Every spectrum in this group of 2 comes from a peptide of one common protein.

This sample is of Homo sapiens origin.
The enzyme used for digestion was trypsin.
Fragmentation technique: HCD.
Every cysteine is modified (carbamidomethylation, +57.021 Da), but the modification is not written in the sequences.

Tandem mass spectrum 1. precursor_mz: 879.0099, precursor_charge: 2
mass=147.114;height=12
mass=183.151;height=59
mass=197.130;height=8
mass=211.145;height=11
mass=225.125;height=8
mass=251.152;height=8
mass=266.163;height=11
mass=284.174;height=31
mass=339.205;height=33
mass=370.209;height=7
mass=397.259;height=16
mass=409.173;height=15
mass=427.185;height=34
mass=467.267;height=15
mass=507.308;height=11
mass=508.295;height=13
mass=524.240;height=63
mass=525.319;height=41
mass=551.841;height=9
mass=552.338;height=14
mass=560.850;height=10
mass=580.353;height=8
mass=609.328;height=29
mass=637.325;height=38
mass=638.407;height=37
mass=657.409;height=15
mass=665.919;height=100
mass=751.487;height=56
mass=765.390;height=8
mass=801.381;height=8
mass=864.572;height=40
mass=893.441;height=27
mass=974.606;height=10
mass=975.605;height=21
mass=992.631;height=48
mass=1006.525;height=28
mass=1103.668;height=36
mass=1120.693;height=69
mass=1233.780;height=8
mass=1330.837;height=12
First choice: (-17.03)-QISDPIQQILIQLHK - almost certain, 99%
Fragment ions: {"147.11": "y1", "183.15": "PI-CO internal", "197.13": "a2", "211.15": "PI internal", "225.13": "b2", "251.15": "LH internal", "266.16": "y2-H2O", "284.17": "y2", "339.21": "PIQ internal", "370.21": "IQQ internal", "397.26": "y3", "409.17": "b4-H2O", "427.19": "b4", "467.27": "PIQQ internal", "507.31": "y4-H2O", "508.30": "y4-NH3", "524.24": "b5", "525.32": "y4", "552.34": "y9-NH3^2", "560.85": "y9^2", "580.35": "PIQQI internal", "609.33": "a6", "637.33": "b6", "638.41": "y5", "657.41": "y11-NH3^2", "665.92": "y11^2", "751.49": "y6", "765.39": "b7", "864.57": "y7", "893.44": "b8", "975.61": "y8-NH3", "992.63": "y8", "1006.53": "b9", "1103.67": "y9-NH3", "1120.69": "y9", "1233.78": "y10", "1330.84": "y11"}

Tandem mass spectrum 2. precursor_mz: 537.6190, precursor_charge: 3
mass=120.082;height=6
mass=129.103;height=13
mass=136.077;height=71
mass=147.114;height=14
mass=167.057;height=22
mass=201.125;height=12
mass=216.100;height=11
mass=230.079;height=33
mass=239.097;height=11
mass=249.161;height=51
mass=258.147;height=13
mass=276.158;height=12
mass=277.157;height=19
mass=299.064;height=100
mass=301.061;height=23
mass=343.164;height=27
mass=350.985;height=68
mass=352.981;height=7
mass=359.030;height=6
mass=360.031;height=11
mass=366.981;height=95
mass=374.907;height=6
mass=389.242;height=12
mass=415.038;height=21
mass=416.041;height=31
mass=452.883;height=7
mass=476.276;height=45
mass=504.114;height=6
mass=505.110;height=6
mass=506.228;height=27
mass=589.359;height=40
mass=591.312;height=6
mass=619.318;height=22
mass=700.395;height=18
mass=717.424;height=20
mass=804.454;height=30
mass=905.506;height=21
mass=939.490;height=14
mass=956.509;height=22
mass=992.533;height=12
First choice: YLDNLSTSQLSLEK - almost certain, 99%
Fragment ions: {"129.10": "y1-H2O", "136.08": "Imm-Y", "147.11": "y1", "201.13": "LS internal", "216.10": "SQ internal", "230.08": "DN internal", "249.16": "a2", "258.15": "y2-H2O", "276.16": "y2", "277.16": "b2", "343.16": "LDN internal", "389.24": "y3", "476.28": "y4", "506.23": "b4", "589.36": "y5", "619.32": "b5", "700.40": "y6-NH3", "717.42": "y6", "804.45": "y7", "905.51": "y8", "992.53": "y9"}

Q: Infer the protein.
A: Serine/threonine-protein kinase Nek10 (NEK10, Q6ZWH5).

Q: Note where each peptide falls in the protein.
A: YLDNLSTSQLSLEK (790-803), QISDPIQQILIQLHK (1027-1041).

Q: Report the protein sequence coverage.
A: That is 29 of 1172 residues, so 2%.